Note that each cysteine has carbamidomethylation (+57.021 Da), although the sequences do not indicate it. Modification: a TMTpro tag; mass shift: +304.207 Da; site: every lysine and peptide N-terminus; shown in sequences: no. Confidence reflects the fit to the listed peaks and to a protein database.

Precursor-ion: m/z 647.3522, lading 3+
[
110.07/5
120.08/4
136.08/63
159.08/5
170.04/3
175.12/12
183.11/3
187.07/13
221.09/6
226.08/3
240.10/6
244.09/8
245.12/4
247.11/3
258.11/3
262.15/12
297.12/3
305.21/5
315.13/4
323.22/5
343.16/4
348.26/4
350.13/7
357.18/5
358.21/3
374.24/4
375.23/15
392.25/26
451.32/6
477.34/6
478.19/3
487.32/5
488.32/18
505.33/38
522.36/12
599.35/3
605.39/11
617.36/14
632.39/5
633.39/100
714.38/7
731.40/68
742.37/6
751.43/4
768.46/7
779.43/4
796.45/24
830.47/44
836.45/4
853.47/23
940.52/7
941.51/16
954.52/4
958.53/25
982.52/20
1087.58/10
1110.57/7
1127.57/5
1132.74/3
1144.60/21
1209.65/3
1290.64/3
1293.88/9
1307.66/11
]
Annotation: 136.08 immonium Y | 159.08 int. GE-28 | 175.12 y1 | 187.07 int. GE | 221.09 int. YG | 226.08 int. NE-18 | 240.10 int. EQ-18 | 244.09 int. NE | 245.12 y2-17 | 258.11 int. EQ | 262.15 y2 | 297.12 int. GEQ-18 | 305.21 cleaved tag | 315.13 int. GEQ | 343.16 int. VNE | 350.13 int. YGE | 357.18 int. EQV | 358.21 y3-17 | 375.23 y3 | 392.25 b1 | 477.34 a2 | 478.19 int. QYGE | 487.32 b2-18 | 488.32 y4 | 505.33 b2 | 599.35 y5-18 | 605.39 a3 | 617.36 y5 | 633.39 b3 | 714.38 y6-17 | 731.40 y6 | 768.46 a4 | 779.43 b4-17 | 796.45 b4 | 830.47 y7 | 836.45 b5-17 | 853.47 b5 | 940.52 y8-18 | 941.51 y8-17 | 954.52 a6 | 958.53 y8 | 982.52 b6 | 1087.58 y9 | 1110.57 b7 | 1127.57 y10-17 | 1144.60 y10 | 1209.65 b8 | 1290.64 y11-17 | 1307.66 y11
Best match: SLQYGEQVNEILSR
Est. probability: 99%
Modifications: only the fixed ones
Formula: C78[13C]7H139N21[15N]2O28
Error: +0.6 ppm
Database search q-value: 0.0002
Neutral mass: 1939.035 Da
Order not shown by the fragments: none

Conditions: The material is from Rattus norvegicus. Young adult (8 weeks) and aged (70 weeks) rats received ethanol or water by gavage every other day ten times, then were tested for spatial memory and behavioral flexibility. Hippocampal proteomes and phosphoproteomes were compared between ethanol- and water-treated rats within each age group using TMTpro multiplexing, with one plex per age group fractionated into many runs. Sample details: material: hippocampus; time: aged (70 weeks old at start); tmt mix: ethanol gavage and water gavage rats; fraction: 22. The peptides come from proteins digested with trypsin. Source instrument: Q Exactive HF.